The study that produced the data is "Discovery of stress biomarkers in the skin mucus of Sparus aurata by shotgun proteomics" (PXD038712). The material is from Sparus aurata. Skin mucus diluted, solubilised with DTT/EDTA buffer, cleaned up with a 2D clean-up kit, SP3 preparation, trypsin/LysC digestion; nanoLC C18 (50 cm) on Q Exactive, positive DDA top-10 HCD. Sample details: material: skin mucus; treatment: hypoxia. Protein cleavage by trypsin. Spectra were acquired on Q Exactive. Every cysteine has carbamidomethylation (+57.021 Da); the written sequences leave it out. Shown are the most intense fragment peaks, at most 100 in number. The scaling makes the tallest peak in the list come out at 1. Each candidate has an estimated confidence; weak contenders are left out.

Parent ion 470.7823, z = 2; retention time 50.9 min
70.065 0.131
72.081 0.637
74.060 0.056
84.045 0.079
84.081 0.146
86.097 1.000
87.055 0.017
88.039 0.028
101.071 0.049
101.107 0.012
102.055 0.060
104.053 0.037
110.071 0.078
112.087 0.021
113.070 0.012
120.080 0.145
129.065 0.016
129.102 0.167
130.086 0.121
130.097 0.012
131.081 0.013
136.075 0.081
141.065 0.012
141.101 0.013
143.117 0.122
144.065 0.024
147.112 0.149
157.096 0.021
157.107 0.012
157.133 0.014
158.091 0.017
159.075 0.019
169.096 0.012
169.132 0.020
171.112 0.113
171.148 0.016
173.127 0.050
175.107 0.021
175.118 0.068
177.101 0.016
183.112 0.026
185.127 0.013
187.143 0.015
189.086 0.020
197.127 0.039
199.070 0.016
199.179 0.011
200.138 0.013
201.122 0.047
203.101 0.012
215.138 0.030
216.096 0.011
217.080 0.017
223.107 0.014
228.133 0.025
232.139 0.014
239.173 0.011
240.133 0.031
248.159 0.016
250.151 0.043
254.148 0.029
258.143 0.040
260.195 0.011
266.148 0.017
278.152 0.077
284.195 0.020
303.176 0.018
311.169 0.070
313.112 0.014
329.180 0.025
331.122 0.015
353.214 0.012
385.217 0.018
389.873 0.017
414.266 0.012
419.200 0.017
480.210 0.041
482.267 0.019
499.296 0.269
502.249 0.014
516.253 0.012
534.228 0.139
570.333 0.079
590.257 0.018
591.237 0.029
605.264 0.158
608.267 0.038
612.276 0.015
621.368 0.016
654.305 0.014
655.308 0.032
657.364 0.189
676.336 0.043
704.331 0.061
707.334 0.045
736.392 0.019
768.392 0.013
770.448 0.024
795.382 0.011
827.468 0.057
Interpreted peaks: 175.118 is y1 +R; 232.139 is y2 +G; 303.176 is y3 +A; 657.364 is y7; 770.448 is y8 +L; 827.468 is y9 +G; 171.112 is b2 +LG; 284.195 is b3 +L; 157.107 is y1-H2O; 158.091 is y1-NH3; 143.117 is a2; 101.071 is int(AG-CO); 129.065 is int(AG); 131.081 is int(AS-CO); 141.065 is int(AS-H2O); 141.101 is int(PA-CO); 159.075 is int(AS); 169.096 is int(PA); 240.133 is int(VAS-H2O); 258.143 is int(VAS); 70.065 is immonium P; 72.081 is immonium V; 86.097 is immonium L/I; 112.087 is immonium R-NH3
Sequences that fit:
1. LGLVASPAGR | high
Formula: C41H73N13O12; Error: -0.1 ppm; Cleavages seen: 6 of 9; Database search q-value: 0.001; Protein's organism: Sparus aurata; Observed mass: 939.550 Da; Order not shown by the fragments: V4-P7
Probably mixed in: RFDDAVVQSDMK [z=3] - 147.112 is y1; 278.152 is y2; 419.200 is b3; 480.210 is y4; 534.228 is b4; 605.264 is b5; 608.267 is y5; 704.331 is b6; 707.334 is y6